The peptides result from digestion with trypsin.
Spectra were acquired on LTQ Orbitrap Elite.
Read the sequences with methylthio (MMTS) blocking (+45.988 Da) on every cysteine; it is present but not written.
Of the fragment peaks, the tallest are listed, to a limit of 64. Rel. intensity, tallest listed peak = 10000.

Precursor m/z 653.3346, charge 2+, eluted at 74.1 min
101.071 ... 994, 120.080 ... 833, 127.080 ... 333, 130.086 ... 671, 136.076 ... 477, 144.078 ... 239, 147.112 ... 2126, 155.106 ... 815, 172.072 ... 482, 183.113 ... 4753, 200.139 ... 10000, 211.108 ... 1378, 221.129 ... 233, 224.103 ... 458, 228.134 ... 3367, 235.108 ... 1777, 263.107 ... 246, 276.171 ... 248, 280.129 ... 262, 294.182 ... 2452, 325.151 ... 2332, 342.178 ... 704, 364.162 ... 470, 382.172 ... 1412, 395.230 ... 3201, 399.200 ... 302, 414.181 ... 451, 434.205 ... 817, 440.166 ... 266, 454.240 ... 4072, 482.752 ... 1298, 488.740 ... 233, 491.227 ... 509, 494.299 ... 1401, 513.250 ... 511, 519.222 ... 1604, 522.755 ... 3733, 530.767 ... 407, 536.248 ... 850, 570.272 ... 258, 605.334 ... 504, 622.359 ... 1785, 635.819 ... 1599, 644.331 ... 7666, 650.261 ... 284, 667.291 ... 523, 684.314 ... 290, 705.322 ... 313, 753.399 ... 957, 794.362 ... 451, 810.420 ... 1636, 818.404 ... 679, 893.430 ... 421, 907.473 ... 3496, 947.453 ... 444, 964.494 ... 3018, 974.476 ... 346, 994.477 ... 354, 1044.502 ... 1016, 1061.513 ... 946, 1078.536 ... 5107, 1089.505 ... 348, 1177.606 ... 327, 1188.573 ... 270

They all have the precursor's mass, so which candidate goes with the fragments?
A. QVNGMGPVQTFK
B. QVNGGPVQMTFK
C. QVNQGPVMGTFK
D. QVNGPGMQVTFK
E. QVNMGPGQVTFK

QVNGPGMQVTFK (D).

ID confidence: very high, 99%
Assigned peaks:
147.112: y1
294.182: y2
395.230: y3
494.299: y4
622.359: y5
753.399: y6
810.420: y7
907.473: y8
454.240: y8++
964.494: y9
482.752: y9++
1078.536: y10
1177.606: y11
228.134: b2
342.178: b3
399.200: b4
684.314: b7
130.086: y1-NH3
276.171: y2-H2O
605.334: y5-NH3
1061.513: y10-NH3
530.767: y10-H2O++
211.108: b2-NH3
325.151: b3-NH3
382.172: b4-NH3
536.248: b6-NH3
667.291: b7-NH3
794.362: b8-H2O
893.430: b9-H2O
994.477: b10-H2O
101.071: a1
200.139: a2
644.331: precursor-H2O++
144.078: int NG-CO
172.072: int NG
414.181: int PGMQ
513.250: int PGMQV
120.080: immonium F